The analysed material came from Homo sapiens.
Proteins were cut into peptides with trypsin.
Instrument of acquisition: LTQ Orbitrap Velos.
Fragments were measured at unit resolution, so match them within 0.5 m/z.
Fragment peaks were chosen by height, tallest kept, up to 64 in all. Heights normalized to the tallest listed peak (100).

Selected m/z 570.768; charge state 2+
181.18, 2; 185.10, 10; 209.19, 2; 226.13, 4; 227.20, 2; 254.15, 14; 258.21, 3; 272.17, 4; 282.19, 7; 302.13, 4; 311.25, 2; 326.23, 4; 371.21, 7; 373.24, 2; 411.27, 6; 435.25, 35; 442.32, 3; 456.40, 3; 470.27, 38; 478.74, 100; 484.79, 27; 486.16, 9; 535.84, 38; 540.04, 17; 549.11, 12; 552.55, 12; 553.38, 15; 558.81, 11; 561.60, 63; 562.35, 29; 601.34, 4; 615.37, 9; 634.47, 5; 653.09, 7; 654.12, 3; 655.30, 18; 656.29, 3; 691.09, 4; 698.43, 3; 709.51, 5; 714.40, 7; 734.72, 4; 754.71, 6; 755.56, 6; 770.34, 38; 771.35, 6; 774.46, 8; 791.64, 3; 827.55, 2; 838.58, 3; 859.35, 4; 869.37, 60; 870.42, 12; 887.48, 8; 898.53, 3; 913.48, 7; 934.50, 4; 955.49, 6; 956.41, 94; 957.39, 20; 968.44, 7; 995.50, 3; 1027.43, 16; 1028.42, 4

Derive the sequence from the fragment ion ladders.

Precursor at m/z 570.768 and 2+, hence neutral mass 1139.521 Da.

Start at 19.018 (water plus a proton) and follow the y series from the C-terminus:
y(n) 181.18: +162.16 = an open gap
y(n) 282.19: +101.01 = T
y(n) 411.27: +129.08 = E
y(n) 655.30: +244.03 = possibly D + E, or F + P, or L/I + M, or M(+15.99) + P (order not shown)
y(n) 770.34: +115.04 = D
y(n) 956.41: +186.07 = W
y(n) 1027.43: +71.02 = A
The gap from the last y ion to the whole peptide (MH+) is 113.10, which corresponds to L/I

b series, reading in from the N-terminus, initial value a proton (1.007):
b2 185.10: +184.09 = possibly A + L/I, or P + S (order not shown)
b3 371.21: +186.11 = W
b4 486.16: +114.95 = D
b5 601.34: +115.18 = D
b7 859.35: +258.01 = tentatively E + E
Remaining mass between the last b ion and MH+ - H2O: 263.17 = an open gap

Joining the ladders at b 601.34 and y 411.27: 128.93 = E

These steps get as far as LAWDDEET<162.16>, leaving the gaps open. Leu and Ile weigh the same, so both are written L.

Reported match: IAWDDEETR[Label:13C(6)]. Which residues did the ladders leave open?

162.16: R[Label:13C(6)], 162.121 by calculation
The peptide's calculated mass is 1139.519 Da.

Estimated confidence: almost certain, 99%
Peaks accounted for: 181.18 is y1, 282.19 is y2, 411.27 is y3, 655.30 is y5, 770.34 is y6, 956.41 is y7, 478.74 is y7++, 1027.43 is y8, 185.10 is b2, 371.21 is b3, 486.16 is b4, 601.34 is b5, 859.35 is b7, 561.60 is prec-H2O++, 656.29 is y5 M+1, 771.35 is y6 M+1, 957.39 is y7 M+1, 1028.42 is y8 M+1